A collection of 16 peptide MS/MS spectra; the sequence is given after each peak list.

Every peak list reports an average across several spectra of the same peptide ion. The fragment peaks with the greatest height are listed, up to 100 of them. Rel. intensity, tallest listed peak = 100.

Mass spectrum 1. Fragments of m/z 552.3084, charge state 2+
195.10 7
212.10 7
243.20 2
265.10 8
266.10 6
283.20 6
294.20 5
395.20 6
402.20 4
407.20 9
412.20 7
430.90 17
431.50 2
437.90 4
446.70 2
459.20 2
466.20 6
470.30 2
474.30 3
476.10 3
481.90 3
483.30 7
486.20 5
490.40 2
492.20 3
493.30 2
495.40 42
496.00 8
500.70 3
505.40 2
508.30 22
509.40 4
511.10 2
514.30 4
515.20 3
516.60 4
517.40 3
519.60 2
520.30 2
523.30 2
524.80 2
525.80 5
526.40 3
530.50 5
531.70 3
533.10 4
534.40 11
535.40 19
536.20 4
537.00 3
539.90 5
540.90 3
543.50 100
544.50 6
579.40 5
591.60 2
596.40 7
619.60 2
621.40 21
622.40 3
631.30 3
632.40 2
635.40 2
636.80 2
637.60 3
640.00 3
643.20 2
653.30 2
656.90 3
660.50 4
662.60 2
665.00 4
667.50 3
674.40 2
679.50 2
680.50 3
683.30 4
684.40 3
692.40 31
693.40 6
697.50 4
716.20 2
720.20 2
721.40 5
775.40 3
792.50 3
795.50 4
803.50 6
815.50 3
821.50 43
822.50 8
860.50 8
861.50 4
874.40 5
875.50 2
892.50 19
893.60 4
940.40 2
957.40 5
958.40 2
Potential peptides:
1. NPAEAITLFK, almost certain, 99%
Calculated mass: 1102.6023 Da
Matched intensity: 58%
Bond coverage: 8 of 9
Taxon: Schizosaccharomyces pombe
Identified fragments:
543.50: precursor-18^2
821.50: y7
495.40: y9^2
692.40: y6
508.30: y4
621.40: y5
892.50: y8
407.20: y3
265.10: b3-18
822.50: y7 iso1
412.20: b4
596.40: b6
212.10: b2
195.10: b2-17
483.30: b5
466.20: b5-17
395.20: b4-17
693.40: y6 iso1
283.20: b3
803.50: y7-18
294.20: y2
893.60: y8 iso1
509.40: y4 iso1
622.40: y5 iso1
674.40: y6-18

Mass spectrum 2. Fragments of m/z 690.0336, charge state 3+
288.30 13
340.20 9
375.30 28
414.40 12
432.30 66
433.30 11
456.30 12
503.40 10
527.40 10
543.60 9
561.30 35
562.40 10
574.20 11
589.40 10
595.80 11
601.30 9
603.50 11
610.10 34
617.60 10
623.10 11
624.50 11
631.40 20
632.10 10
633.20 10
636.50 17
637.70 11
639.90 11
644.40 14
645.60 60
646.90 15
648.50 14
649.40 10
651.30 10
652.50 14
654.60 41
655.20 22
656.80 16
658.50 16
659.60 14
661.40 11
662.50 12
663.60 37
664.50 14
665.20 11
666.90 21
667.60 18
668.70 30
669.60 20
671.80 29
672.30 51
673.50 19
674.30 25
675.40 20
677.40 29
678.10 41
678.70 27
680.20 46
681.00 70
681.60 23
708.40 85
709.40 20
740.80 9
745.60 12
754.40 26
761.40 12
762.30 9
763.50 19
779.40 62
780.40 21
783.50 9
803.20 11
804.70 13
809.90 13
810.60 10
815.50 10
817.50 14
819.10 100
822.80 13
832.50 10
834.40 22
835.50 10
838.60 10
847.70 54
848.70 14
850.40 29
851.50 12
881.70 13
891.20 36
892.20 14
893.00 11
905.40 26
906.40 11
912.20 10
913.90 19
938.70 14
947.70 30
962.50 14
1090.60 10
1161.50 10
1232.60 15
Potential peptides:
1. KPLEYFLAAGGAAAFEGSIR, almost certain, 99%
Calculated mass: 2067.0789 Da
Matched intensity: 42%
Bond coverage: 12 of 19
Taxon: Schizosaccharomyces pombe
Identified fragments:
819.10: b16^2
708.40: y6
681.00: b14^2
432.30: y4
779.40: y7
645.60: b13^2 or y14^2
847.70: b17^2
891.20: b18^2
561.30: y5
610.10: b12^2
947.70: b19^2
850.40: y8
375.30: y3
754.40: b15^2
780.40: y7 iso1
631.40: b5
709.40: y6 iso1
962.50: b8
288.30: y2
761.40: b6-17 or y7-18
851.50: y8 iso1
433.30: y4 iso1
1090.60: b10
562.40: y5 iso1
589.40: y13^2

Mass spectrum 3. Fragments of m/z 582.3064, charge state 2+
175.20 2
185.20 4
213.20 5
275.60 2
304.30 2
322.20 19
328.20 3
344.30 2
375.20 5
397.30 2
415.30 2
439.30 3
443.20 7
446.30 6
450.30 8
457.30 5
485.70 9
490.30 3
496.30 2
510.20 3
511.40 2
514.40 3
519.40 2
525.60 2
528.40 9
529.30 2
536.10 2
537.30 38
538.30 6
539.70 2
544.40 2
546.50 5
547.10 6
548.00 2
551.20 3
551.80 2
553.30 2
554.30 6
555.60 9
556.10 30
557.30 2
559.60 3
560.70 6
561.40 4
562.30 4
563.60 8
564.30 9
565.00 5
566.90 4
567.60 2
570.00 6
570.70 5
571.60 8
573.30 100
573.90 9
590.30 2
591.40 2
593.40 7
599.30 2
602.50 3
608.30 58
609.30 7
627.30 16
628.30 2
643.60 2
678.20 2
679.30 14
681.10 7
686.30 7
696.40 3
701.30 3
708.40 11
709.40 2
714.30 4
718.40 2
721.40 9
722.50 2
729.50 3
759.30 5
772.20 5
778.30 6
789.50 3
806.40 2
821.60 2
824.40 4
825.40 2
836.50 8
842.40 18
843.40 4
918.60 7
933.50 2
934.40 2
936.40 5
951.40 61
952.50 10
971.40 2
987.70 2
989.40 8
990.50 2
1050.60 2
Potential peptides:
1. IVDDIASQFR, almost certain, 99%
Calculated mass: 1162.5982 Da
Matched intensity: 54%
Bond coverage: 8 of 9
Taxon: Schizosaccharomyces pombe
Identified fragments:
573.30: precursor-18^2
951.40: y8
608.30: y5
537.30: y4
322.20: y2
842.40: b8
627.30: b6
952.50: y8 iso1
721.40: y6
450.30: y3
836.50: y7
989.40: b9
443.20: b4
213.20: b2
824.40: b8-18
843.40: b8 iso1
185.20: a2
714.30: b7
696.40: b7-18
328.20: b3
175.20: y1
933.50: y8-18
990.50: b9 iso1
628.30: b6 iso1
722.50: y6 iso1

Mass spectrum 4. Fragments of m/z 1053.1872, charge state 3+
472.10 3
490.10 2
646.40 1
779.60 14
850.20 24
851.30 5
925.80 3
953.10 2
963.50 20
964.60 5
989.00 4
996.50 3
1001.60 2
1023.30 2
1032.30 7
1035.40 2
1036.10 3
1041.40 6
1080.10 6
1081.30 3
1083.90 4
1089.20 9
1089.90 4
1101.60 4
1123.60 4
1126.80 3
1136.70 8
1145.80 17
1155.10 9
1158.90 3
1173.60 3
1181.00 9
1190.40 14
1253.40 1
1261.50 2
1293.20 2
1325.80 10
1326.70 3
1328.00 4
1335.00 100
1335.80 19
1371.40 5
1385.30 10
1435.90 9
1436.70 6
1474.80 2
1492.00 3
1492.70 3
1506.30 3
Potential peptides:
1. SAETTPPQGSVGLHELVYQSILAC[+57.0215]DSELR, almost certain, 99%
Calculated mass: 3156.5397 Da
Matched intensity: 64%
Bond coverage: 9 of 28
Taxon: Schizosaccharomyces pombe
Identified fragments:
1335.00: y24^2
850.20: y7
963.50: y8
779.60: y6
1190.40: b23^2
1385.30: y25^2
1325.80: y24-18^2
1089.20: b21-18^2
1181.00: b23-18^2
1435.90: b27^2 or y26^2
964.60: y8 iso1
851.30: y7 iso1
1371.40: b26^2
1101.60: y19^2
989.00: b19-18^2
1328.00: b25^2
1173.60: y21^2
490.10: b5

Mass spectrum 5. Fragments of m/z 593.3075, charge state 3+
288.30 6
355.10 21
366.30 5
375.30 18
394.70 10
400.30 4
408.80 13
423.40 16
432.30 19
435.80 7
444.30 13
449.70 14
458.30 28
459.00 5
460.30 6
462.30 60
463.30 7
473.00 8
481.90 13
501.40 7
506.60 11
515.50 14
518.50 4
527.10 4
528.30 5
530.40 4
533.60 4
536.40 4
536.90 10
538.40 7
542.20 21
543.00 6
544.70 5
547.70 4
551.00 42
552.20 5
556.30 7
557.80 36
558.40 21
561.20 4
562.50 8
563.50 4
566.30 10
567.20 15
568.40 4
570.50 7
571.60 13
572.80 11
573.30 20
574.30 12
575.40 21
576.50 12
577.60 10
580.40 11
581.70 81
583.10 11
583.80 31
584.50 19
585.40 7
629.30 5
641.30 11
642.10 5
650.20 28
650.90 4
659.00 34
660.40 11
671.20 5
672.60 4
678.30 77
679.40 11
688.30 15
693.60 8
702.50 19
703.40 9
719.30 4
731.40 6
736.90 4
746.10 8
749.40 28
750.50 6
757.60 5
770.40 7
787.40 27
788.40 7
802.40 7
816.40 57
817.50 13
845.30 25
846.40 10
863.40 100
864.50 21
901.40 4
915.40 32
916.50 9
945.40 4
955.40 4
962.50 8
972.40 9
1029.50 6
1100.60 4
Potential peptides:
1. KPAYENIVNASESSLR, almost certain, 99%
Calculated mass: 1776.9006 Da
Matched intensity: 48%
Bond coverage: 10 of 15
Taxon: Schizosaccharomyces pombe
Identified fragments:
863.40: y8
678.30: y6
462.30: y4
816.40: b7
551.00: b10^2
659.00: b12^2
915.40: b8
458.30: b8^2
749.40: y7
864.50: y8 iso1
573.30: y5-18
432.30: y8^2
702.50: b13^2
375.30: y3 or y7^2
515.50: b9^2
817.50: b7 iso1
481.90: y9^2
408.80: b7^2
679.40: y6 iso1
916.50: b8 iso1
962.50: y9
746.10: b14^2
463.30: y4 iso1
802.40: b15^2
538.40: y10^2
731.40: y7-18
750.50: y7 iso1
460.30: b4
1029.50: b9
288.30: y2
1100.60: b10

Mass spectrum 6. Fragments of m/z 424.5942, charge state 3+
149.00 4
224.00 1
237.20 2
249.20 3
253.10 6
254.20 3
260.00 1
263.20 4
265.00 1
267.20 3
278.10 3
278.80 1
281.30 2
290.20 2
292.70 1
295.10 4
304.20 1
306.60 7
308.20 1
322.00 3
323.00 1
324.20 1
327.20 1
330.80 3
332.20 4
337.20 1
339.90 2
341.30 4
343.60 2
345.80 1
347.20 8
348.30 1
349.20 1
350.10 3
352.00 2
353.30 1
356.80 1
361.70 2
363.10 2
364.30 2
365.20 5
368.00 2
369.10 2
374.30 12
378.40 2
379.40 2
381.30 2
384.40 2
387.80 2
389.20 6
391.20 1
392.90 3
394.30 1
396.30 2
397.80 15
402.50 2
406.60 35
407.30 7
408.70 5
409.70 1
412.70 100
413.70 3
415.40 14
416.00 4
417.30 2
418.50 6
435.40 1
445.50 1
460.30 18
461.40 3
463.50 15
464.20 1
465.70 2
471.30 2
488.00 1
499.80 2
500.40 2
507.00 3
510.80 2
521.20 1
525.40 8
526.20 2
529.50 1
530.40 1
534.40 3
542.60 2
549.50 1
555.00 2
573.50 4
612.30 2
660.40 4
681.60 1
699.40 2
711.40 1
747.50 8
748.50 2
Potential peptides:
1. RPSAISSLLSLK, almost certain, 99%
Calculated mass: 1270.7609 Da
Matched intensity: 32%
Bond coverage: 5 of 11
Taxon: Schizosaccharomyces pombe
Identified fragments:
406.60: b8^2
460.30: y4
463.50: b9^2
397.80: b8-18^2
374.30: y7^2
525.40: b5
747.50: y7
347.20: y3
573.50: y5
660.40: y6
330.80: y6^2
461.40: y4 iso1
612.30: b6
748.50: y7 iso1

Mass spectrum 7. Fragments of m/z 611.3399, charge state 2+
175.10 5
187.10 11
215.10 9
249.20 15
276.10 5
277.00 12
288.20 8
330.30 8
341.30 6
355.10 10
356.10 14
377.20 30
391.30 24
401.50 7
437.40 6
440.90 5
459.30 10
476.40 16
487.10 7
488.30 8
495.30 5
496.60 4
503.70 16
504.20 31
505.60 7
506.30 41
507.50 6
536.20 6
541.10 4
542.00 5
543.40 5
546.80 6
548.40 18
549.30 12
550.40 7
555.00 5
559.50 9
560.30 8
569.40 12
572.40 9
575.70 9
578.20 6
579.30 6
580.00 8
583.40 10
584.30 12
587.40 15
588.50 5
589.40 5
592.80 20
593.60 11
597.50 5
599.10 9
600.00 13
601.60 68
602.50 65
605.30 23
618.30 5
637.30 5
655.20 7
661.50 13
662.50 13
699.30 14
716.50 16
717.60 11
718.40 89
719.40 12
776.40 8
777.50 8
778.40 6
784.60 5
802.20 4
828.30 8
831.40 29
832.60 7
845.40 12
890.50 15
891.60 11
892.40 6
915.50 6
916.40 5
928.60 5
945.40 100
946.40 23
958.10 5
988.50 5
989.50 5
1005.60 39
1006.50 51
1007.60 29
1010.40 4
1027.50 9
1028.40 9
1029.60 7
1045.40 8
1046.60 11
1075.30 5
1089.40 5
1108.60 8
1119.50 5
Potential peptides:
1. LYNLIVETEK, almost certain, 99%
Calculated mass: 1220.6653 Da
Matched intensity: 37%
Bond coverage: 8 of 9
Taxon: Schizosaccharomyces pombe
Identified fragments:
945.40: y8
718.40: y6
506.30: y4
504.20: b4
377.20: y3
831.40: y7
391.30: b3
605.30: y5
476.40: a4
716.50: b6
249.20: a2
699.30: b6-17
719.40: y6 iso1
277.00: b2
845.40: b7
488.30: y4-18
1108.60: y9
487.10: b4-17
832.60: y7 iso1
589.40: a5
276.10: y2

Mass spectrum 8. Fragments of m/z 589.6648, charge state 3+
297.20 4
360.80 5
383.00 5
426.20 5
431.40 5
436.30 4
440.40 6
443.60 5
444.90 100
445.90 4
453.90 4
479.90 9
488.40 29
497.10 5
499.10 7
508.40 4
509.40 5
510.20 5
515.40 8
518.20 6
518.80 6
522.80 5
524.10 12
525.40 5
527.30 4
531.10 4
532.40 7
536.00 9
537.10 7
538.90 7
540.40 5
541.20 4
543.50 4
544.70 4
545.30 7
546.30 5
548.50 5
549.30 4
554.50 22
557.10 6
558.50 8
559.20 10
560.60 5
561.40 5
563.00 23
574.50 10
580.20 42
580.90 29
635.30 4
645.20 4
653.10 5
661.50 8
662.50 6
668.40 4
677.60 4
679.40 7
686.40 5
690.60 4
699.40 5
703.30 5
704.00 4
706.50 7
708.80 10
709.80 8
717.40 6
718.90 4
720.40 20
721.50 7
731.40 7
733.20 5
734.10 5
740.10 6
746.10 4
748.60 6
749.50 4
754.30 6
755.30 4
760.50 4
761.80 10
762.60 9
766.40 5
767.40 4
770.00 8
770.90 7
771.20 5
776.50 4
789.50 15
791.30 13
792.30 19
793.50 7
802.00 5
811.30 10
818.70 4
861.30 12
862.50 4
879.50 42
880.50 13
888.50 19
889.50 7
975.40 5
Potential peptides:
1. IISHEVLSPAQFNALK, almost certain, 99%
Calculated mass: 1765.9727 Da
Matched intensity: 41%
Bond coverage: 6 of 15
Taxon: Schizosaccharomyces pombe
Identified fragments:
444.90: y8^2
879.50: b8
580.20: b5
488.40: y9^2
720.40: y6
792.30: b7
888.50: y8
791.30: y7
880.50: b8 iso1
861.30: b8-18
524.10: b10^2
811.30: b15^2
761.80: y14-18^2
889.50: y8 iso1
721.50: y6 iso1
975.40: y9

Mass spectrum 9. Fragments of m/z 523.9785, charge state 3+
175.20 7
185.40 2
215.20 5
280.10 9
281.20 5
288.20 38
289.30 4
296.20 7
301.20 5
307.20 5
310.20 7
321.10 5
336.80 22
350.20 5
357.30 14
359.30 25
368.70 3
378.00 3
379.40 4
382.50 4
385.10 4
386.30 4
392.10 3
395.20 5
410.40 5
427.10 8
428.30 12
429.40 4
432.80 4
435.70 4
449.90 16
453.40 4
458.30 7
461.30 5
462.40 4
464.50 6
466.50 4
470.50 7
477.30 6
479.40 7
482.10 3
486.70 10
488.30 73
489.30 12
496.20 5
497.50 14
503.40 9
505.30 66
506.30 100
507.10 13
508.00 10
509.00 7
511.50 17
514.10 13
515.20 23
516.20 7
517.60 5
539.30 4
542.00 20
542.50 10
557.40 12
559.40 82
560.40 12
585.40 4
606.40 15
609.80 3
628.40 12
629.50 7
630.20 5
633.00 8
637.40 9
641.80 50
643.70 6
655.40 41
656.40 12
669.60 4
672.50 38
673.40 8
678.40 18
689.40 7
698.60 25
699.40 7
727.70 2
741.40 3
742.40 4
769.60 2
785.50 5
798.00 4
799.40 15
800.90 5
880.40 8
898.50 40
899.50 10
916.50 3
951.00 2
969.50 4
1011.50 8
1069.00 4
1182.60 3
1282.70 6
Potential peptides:
1. LTVIDISGVLAEAIR, almost certain, 99%
Calculated mass: 1568.9138 Da
Matched intensity: 63%
Bond coverage: 12 of 14
Taxon: Schizosaccharomyces pombe
Identified fragments:
506.30: b10^2
559.40: y5
488.30: y4
641.80: b13^2
655.40: b6
898.50: b9
672.50: y6
288.20: y2
359.30: y3
698.60: b14^2
515.20: y10^2
336.80: y6^2
542.00: b11^2
678.40: y13^2
606.40: b12^2
799.40: b8
497.50: b10-18^2
656.40: b6 iso1
560.40: y5 iso1
489.30: y4 iso1
899.50: b9 iso1
280.10: y5^2
637.40: b6-18
427.10: b4
633.00: b13-18^2
673.40: y6 iso1
1011.50: b10
458.30: y9^2
175.20: y1
296.20: b3-18
1282.70: b13
215.20: b2
386.30: y7^2
742.40: b7

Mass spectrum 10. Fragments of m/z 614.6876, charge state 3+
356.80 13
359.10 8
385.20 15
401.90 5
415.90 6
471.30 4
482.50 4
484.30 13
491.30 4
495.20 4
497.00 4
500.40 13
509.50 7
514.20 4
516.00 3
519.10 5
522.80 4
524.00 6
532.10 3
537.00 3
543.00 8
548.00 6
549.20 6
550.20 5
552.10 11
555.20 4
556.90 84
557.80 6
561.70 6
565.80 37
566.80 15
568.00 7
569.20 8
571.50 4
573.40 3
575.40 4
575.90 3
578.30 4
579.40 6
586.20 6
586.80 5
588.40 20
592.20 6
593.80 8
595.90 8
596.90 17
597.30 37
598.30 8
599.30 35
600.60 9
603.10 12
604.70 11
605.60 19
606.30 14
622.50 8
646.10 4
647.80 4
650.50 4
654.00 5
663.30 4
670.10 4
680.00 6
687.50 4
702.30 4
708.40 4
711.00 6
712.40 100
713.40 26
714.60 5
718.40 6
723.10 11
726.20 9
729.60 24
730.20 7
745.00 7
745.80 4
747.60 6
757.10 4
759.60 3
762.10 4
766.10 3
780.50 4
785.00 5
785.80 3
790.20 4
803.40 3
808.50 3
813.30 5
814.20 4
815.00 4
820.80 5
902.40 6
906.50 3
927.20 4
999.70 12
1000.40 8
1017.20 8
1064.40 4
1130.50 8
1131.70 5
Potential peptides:
1. IYLQNGIQSIIDVPIR, highly likely, 90%
Calculated mass: 1841.0411 Da
Matched intensity: 43%
Bond coverage: 5 of 15
Taxon: Schizosaccharomyces pombe
Identified fragments:
712.40: y6
556.90: b10-18^2
565.80: b10^2
599.30: y5
713.40: y6 iso1
729.60: b13^2
596.90: y11-18^2
385.20: y3
606.30: y11^2
484.30: y4
500.40: b9-18^2
356.80: y6^2
1130.50: b10
1131.70: b10 iso1

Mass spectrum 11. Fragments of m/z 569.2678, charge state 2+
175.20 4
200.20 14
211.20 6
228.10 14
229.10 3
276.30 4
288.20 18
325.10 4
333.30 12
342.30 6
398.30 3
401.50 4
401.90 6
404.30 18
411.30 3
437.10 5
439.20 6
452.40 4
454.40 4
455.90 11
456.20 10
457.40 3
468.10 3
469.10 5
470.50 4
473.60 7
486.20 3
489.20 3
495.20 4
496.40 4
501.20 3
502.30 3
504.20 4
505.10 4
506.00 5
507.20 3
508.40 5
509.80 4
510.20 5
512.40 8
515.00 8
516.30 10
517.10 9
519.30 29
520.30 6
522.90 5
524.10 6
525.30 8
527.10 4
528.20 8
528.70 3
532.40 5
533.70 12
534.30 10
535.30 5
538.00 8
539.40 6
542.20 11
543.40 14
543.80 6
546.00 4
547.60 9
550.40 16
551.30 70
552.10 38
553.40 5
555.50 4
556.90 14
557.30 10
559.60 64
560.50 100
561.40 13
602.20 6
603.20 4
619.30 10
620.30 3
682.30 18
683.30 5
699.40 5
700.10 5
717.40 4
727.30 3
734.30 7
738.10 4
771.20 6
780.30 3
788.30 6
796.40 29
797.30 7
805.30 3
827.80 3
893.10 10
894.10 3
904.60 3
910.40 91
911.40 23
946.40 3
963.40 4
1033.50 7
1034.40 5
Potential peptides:
1. NLNNYDAGTR, almost certain, 99%
Calculated mass: 1136.5210 Da
Matched intensity: 44%
Bond coverage: 9 of 9
Taxon: Schizosaccharomyces pombe
Identified fragments:
560.50: precursor-18^2
910.40: y8
519.30: y5
796.40: y7
911.40: y8 iso1
682.30: y6
404.30: y4
228.10: b2
200.20: a2
333.30: y3
455.90: y8^2
619.30: b5
456.20: b4
512.40: y9^2
734.30: b6
797.30: y7 iso1
788.30: b7-17
520.30: y5 iso1
211.20: b2-17
439.20: b4-17
683.30: y6 iso1
325.10: b3-17
175.20: y1
276.30: y2
963.40: b9
620.30: b5 iso1
805.30: b7
457.40: b4 iso1
946.40: b9-17

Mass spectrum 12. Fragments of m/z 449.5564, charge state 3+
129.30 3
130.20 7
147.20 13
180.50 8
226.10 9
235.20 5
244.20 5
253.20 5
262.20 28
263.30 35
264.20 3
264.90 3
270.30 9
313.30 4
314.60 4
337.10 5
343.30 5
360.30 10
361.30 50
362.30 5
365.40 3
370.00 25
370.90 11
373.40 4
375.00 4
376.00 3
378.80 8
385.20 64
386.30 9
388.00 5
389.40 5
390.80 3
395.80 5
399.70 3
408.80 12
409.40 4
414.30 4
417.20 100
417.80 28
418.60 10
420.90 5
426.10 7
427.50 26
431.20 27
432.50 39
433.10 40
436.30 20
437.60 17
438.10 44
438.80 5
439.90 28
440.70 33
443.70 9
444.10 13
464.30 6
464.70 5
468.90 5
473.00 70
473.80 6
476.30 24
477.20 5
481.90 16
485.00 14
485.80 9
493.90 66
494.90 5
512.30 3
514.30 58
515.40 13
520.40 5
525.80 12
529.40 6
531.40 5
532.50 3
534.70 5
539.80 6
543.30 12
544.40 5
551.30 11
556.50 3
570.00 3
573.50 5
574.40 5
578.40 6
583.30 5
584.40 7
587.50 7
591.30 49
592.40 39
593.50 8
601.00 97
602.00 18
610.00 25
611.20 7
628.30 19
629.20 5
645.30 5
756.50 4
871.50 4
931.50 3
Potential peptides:
1. LRDENKDDVDK, almost certain, 99%
Calculated mass: 1345.6474 Da
Matched intensity: 46%
Bond coverage: 9 of 10
Taxon: Schizosaccharomyces pombe
Identified fragments:
417.20: y7^2
601.00: b10^2
493.90: b8^2
385.20: b3
514.30: b4
361.30: y3
591.30: y5
262.20: y2
476.30: y4
436.30: b7^2
628.30: b5
481.90: y8^2
485.00: b8-18^2
147.20: y1
515.40: b4 iso1
543.30: b9^2
360.30: y6^2
386.30: b3 iso1
443.70: precursor-18^3
270.30: b2
378.80: b6^2
477.20: y4 iso1
629.20: b5 iso1
362.30: y3 iso1
244.20: y2-18
756.50: b6
871.50: b7

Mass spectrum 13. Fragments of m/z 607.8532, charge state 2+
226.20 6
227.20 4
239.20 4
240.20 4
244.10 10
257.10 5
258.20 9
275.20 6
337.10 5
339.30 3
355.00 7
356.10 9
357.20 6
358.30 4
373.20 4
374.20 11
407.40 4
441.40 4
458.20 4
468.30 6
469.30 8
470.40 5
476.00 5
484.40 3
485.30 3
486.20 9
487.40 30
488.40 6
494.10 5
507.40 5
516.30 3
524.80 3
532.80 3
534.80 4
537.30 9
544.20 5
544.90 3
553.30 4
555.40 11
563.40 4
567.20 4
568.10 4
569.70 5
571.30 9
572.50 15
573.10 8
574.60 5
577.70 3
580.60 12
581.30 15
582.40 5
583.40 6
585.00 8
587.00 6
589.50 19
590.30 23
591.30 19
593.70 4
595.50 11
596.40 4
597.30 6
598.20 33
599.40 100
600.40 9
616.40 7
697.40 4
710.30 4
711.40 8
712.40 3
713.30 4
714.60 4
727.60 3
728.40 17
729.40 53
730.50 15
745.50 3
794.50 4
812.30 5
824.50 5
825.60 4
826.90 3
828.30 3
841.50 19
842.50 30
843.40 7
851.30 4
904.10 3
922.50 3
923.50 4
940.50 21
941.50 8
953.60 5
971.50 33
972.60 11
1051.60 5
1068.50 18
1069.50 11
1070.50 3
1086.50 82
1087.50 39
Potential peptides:
1. KDEIIEIVQK, almost certain, 99%
Calculated mass: 1213.6918 Da
Matched intensity: 50%
Bond coverage: 9 of 9
Taxon: Schizosaccharomyces pombe
Identified fragments:
1086.50: y9
729.40: y6
1087.50: y9 iso1
971.50: y8
487.40: y4
842.50: y7
940.50: b8
841.50: b7
1068.50: b9
728.40: b6
730.50: y6 iso1
581.30: b5-18
972.60: y8 iso1
374.20: y3
244.10: b2
258.20: y2-17
571.30: a5
486.20: b4
356.10: b3-17
941.50: b8 iso1
843.40: y7 iso1
616.40: y5
275.20: y2
488.40: y4 iso1
468.30: b4-18
582.40: b5-18 iso1
257.10: y2-18
953.60: y8-18
1051.60: b9-17
710.30: b6-18
458.20: a4
373.20: b3
923.50: b8-17
922.50: b8-18

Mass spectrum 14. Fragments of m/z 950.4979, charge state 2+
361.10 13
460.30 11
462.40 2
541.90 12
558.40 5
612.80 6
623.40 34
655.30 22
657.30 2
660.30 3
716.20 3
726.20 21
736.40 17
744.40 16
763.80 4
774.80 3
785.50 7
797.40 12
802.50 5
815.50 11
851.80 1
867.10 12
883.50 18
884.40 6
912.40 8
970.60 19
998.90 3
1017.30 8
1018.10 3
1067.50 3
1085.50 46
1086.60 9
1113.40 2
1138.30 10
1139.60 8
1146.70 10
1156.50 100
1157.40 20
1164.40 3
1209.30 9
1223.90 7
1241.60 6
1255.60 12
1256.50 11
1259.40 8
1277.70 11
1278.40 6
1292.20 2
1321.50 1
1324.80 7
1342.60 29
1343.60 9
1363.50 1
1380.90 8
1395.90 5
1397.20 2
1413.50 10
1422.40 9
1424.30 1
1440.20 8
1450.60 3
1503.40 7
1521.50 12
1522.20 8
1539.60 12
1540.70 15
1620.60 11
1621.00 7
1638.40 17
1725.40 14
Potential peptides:
1. MELLASVADSFIYVVSR, almost certain, 99%
Calculated mass: 1898.9812 Da
Matched intensity: 66%
Bond coverage: 12 of 16
Taxon: Schizosaccharomyces pombe
Identified fragments:
1156.50: y10
1085.50: y9
623.40: y5
1342.60: y12
726.20: b7-18
1157.40: y10 iso1
970.60: y8
883.50: y7
736.40: y6
744.40: b7
361.10: y3
1255.60: y11
797.40: b8-18
1539.60: b14
815.50: b8
1277.70: b12
460.30: y4
1256.50: y11 iso1
1413.50: y13
1146.70: b11-18
1343.60: y12 iso1
1086.60: y9 iso1
1017.30: b10
912.40: b9-18
1139.60: y10-17
1324.80: y12-18
884.40: y7 iso1
558.40: b5
763.80: y14^2
716.20: a7
1067.50: y9-18
1164.40: b11

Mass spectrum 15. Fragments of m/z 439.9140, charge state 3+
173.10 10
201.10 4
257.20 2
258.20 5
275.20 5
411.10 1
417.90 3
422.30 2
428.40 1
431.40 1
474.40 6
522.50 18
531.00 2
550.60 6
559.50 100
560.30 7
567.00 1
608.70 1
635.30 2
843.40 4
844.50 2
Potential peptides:
1. SIGLIGHHLDQK, highly likely, 90%
Calculated mass: 1316.7201 Da
Matched intensity: 80%
Bond coverage: 4 of 11
Taxon: Schizosaccharomyces pombe
Identified fragments:
559.50: y10^2
522.50: b10^2
173.10: a2
474.40: y8^2
275.20: y2
201.10: b2
417.90: y7^2

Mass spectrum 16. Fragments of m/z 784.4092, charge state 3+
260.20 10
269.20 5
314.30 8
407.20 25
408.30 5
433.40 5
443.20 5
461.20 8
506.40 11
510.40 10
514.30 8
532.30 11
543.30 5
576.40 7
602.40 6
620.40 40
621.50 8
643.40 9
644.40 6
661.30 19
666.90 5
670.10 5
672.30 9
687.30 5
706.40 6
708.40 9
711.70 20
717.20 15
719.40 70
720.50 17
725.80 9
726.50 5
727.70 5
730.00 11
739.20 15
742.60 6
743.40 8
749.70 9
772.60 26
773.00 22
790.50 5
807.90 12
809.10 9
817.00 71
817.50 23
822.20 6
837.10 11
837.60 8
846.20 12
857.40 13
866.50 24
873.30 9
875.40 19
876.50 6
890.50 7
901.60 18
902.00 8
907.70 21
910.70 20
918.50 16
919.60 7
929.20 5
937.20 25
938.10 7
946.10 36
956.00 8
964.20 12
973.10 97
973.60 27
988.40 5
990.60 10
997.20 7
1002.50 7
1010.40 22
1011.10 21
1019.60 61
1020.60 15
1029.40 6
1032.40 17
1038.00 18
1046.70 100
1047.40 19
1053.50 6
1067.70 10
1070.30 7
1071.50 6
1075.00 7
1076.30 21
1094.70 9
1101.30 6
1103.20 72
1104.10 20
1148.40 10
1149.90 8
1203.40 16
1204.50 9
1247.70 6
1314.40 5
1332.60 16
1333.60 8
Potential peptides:
1. SLLFAEDVDNVETQAVNVFLK, almost certain, 99%
Calculated mass: 2350.2056 Da
Matched intensity: 61%
Bond coverage: 17 of 20
Taxon: Schizosaccharomyces pombe
Identified fragments:
1046.70: b19^2
973.10: b18^2
1103.20: b20^2
817.00: b15^2
719.40: y6
1019.60: y9 or y18^2
620.40: y5
946.10: y17^2
407.20: y3
866.50: b16^2
1076.30: y19^2
910.70: y16^2
875.40: b8
661.30: b6
720.50: y6 iso1
1332.60: b12
1203.40: b11
918.50: y8
717.20: b13^2
857.40: b8-18 or b16-18^2
807.90: b15-18^2
846.20: y15^2
506.40: y4
730.00: y13-18^2
532.30: b5
510.40: y9^2
260.20: y2
1204.50: b11 iso1
708.40: b13-18^2
643.40: b6-18
621.50: y5 iso1
1333.60: b12 iso1
461.20: b4
514.30: b5-18
314.30: b3
1002.50: y9-17
919.60: y8 iso1
1247.70: y11
876.50: b8 iso1
666.90: b12^2
790.50: y7
443.20: b4-18
408.30: y3 iso1

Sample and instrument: The biological source of the sample is Schizosaccharomyces pombe. MS2 fragmentation method: CID. Fragment masses are of low resolution, good to about 0.5 m/z.